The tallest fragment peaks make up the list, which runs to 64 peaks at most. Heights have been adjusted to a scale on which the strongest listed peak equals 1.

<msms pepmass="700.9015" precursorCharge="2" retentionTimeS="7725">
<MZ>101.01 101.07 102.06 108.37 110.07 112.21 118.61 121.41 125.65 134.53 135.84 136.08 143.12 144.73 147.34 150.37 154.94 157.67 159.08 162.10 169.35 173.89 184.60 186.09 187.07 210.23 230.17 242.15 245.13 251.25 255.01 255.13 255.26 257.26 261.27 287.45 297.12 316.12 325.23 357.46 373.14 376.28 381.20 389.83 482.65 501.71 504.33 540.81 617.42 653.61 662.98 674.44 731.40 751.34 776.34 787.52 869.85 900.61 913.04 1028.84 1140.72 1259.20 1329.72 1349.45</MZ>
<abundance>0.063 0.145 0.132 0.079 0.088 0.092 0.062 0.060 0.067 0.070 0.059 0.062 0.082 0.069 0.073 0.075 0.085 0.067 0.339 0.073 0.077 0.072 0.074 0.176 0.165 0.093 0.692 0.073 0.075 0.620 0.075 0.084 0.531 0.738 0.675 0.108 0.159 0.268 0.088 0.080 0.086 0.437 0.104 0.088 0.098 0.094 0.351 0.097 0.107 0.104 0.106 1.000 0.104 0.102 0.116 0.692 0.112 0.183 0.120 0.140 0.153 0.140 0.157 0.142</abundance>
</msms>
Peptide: DAEGQLLGLQK(+229.16), 99%
Modifications: a TMT 6/10/11-plex tag on K11; Molecular formula: C58[13C]4H106N15[15N]O20; Bond coverage: 9 of 10; Organism: Mytilus galloprovincialis; Neutral mass: 1399.788 Da
Explained peaks:
* 101.07 = imm. Q
* 102.06 = imm. E
* 159.08 = a2
* 187.07 = b2
* 230.17 = whole tag
* 316.12 = b3
* 373.14 = b4
* 376.28 = y1
* 504.33 = y2
* 617.42 = y3
* 674.44 = y4
* 787.52 = y5
* 900.61 = y6

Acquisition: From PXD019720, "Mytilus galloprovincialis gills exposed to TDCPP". The sample under study is from Mytilus galloprovincialis. Recorded for this sample: run type: fraction series; material: gills; mixed conditions: control, solvent control (acetone) and TDCPP 10 µg/L at 7 and 28 days; extract: high pH reversed-phase peptide fraction; fraction: fraction 3. Enzyme used for proteolysis: trypsin. The instrument was LTQ Orbitrap Elite.